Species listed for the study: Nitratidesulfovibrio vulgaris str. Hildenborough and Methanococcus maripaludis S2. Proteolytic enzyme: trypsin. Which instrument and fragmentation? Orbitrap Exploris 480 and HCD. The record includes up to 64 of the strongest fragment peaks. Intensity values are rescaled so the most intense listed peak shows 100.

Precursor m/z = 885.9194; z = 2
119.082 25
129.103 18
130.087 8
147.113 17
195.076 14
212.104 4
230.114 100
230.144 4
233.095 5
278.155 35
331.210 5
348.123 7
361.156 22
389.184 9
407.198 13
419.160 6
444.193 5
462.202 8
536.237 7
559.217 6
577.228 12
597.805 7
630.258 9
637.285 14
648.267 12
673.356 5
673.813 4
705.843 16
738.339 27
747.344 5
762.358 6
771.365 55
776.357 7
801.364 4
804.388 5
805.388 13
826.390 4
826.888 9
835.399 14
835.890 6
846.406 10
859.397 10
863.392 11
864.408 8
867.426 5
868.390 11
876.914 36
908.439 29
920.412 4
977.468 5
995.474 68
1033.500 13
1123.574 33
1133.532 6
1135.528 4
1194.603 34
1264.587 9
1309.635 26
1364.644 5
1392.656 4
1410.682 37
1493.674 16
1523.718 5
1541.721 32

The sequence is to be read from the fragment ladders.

The neutral mass is 1769.824 Da for the 2+ precursor at m/z 885.9194.

y-ion ladder, read starting at the C-terminus, from H2O plus a proton (19.018):
y1 147.113: +128.095 = K
y2 278.155: +131.042 = M
y3 407.198: +129.043 = E
y4 536.237: +129.039 = E
y5 637.285: +101.048 = T
y6 738.339: +101.054 = T
y8 908.439: +170.100 = a gap that could be A + V, or G + L/I
y9 995.474: +87.035 = S
y10 1123.574: +128.100 = K
y11 1194.603: +71.029 = A
y12 1309.635: +115.032 = D
y13 1410.682: +101.047 = T
y14 1541.721: +131.039 = M
Step from the last y ion to MH+: 229.11 = a gap that could be Q + T

Beginning at a proton (1.007), read the b ions from the N-terminus:
b2 230.114: +229.107 = a gap that could be Q + T
b3 361.156: +131.042 = M
b4 462.202: +101.046 = T
b5 577.228: +115.026 = D
b6 648.267: +71.039 = A
b7 776.357: +128.090 = K
b8 863.392: +87.035 = S
b9 920.412: +57.020 = G
b10 1033.500: +113.088 = L/I
b? 1364.644: +331.144 = a gap of unknown composition
b? 1493.674: +129.030 = E
Remaining mass between the last b ion and MH+ - H2O: 259.15 = a gap that could be K + M

Combined: <229.107>MTDAKSGLTTEEMK. These steps give only the mass of each gap. Leu and Ile weigh the same, so both are written L.

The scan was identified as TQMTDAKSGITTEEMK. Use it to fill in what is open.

229.107: TQ, 229.106 by calculation
Its calculated mass is 1769.818 Da, and the precursor gives 1769.824.

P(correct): 99%
Peaks accounted for: 129.103 [y1-H2O]; 130.087 [y1-NH3]; 147.113 [y1]; 212.104 [b2-H2O]; 230.114 [b2]; 233.095 [internal-MT]; 278.155 [y2]; 348.123 [internal-MTD]; 361.156 [b3]; 389.184 [y3-H2O]; 407.198 [y3]; 419.160 [internal-MTDA]; 444.193 [b4-H2O]; 462.202 [b4]; 536.237 [y4]; 559.217 [b5-H2O]; 577.228 [b5]; 597.805 [y11++]; 630.258 [b6-H2O]; 637.285 [y5]; 648.267 [b6]; 673.813 [b13-H2O++]; 705.843 [y13++]; 738.339 [y6]; 747.344 [b14++]; 762.358 [y14-H2O++]; 771.365 [y14++]; 776.357 [b7]; 826.390 [y15-H2O++]; 826.888 [y15-NH3++]; 835.399 [y15++]; 863.392 [b8]; 876.914 [parent-H2O++]; 908.439 [y8]; 920.412 [b9]; 977.468 [y9-H2O]; 995.474 [y9]; 1033.500 [b10]; 1123.574 [y10]; 1194.603 [y11]; 1309.635 [y12]; 1364.644 [b13]; 1392.656 [y13-H2O]; 1410.682 [y13]; 1493.674 [b14]; 1523.718 [y14-H2O]; 1541.721 [y14]